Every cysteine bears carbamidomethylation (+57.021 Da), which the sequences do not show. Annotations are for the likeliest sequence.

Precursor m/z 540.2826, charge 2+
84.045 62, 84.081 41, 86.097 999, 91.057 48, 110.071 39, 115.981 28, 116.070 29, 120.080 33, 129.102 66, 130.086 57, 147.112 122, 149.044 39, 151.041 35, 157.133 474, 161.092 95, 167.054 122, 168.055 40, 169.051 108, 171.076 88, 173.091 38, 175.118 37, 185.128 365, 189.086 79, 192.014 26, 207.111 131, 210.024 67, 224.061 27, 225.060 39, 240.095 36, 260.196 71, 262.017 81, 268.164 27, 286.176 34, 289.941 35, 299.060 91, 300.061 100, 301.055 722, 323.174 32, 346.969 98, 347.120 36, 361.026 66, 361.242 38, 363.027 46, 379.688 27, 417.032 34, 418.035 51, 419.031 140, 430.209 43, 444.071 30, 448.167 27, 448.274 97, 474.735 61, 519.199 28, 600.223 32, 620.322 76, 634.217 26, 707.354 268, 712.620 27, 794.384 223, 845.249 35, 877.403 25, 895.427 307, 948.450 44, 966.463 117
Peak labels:
147.112  y1
260.196  y2
361.242  y3
448.274  y4
620.322  y6
707.354  y7
794.384  y8
895.427  y9
966.463  y10
185.128  b2
286.176  b3
129.102  y1-18
130.086  y1-17
948.450  y10-18
474.735  y10-18^2
268.164  b3-18
157.133  a2
161.092  int(TS-28)
171.076  int(TS-18)
173.091  int(AT)
189.086  int(TS)
347.120  int(SSGD)
84.081  imm. K-17
86.097  imm. L/I
Best match: LATSSGDSTIK
Reliability: 0.99
Other contenders: n/a
Mods: none
Formula: C44H78N12O19
Mass error: +0.0 ppm
Explained intensity: 58%
Bond coverage: 9 of 10
From protein: Sperm-associated antigen 16 protein (Spag16, Q8K450)
Location: 417-427
Taxon: Mus musculus
Observed mass: 1078.551 Da
Order not shown by the fragments: G6-D7

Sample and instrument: organism=Mus musculus. The protease here was trypsin. Run on Q Exactive Plus. Where isotope peaks gave a fragment's charge, it was converted to its singly charged m/z.